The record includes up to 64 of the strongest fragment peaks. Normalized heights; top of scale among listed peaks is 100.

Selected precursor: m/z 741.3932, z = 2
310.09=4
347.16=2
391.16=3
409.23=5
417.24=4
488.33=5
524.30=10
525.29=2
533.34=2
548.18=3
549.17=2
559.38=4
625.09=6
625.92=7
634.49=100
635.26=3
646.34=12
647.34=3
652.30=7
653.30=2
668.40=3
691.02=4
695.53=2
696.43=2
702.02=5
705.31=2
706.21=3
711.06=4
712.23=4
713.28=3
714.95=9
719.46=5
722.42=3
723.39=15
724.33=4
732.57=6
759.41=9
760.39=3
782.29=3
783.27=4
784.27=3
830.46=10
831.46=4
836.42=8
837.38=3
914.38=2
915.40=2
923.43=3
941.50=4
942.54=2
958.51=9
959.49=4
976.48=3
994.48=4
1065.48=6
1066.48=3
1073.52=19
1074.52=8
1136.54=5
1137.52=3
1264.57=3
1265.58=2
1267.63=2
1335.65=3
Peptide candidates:
1. TLH(+57.02)DQALSAAAQAK, highly likely
Mods: carbamidomethylation on H3
Formula: C62H104N20O22
Explained intensity: 77%
Bond coverage: 13 of 13
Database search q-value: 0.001
Source protein: PspA protein (pspA, P9WHP5)
Residues the ladder does not order: none
Ions assigned: 391.16 b3-18, 409.23 b3, 417.24 y4, 488.33 y5, 524.30 b4, 525.29 b4 M+1, 559.38 y6, 634.49 y12^2, 646.34 y7, 647.34 y7 M+1, 652.30 b5, 653.30 b5 M+1, 691.02 y13^2, 705.31 b6-18, 706.21 b6-17, 723.39 b6, 724.33 b6 M+1, 759.41 y8, 760.39 y8 M+1, 830.46 y9, 831.46 y9 M+1, 836.42 b7, 837.38 b7 M+1, 923.43 b8, 941.50 y10-17, 942.54 y10-17 M+1, 958.51 y10, 959.49 y10 M+1, 976.48 b9-18, 994.48 b9, 1065.48 b10, 1066.48 b10 M+1, 1073.52 y11, 1074.52 y11 M+1, 1136.54 b11, 1137.52 b11 M+1, 1264.57 b12, 1265.58 b12 M+1, 1267.63 y12, 1335.65 b13

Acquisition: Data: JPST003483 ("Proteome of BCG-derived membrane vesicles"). The sample comes from Mycobacterium tuberculosis variant bovis BCG. The proteomes of membrane vesicles (extracellular vesicles) from Mycobacterium bovis BCG were compared between two culture conditions: static culture in Sauton's medium, used for vaccine production, and planktonic culture in Mueller-Hinton II broth. Two samples came from each condition. Sample conditions: strain: BCG; material: membrane vesicles; extract: SDS-PAGE in-gel tryptic digest. The protein sample was treated with trypsin for digestion. The instrument used was LTQ Orbitrap Velos Pro. Fragment tolerance: 0.5 m/z.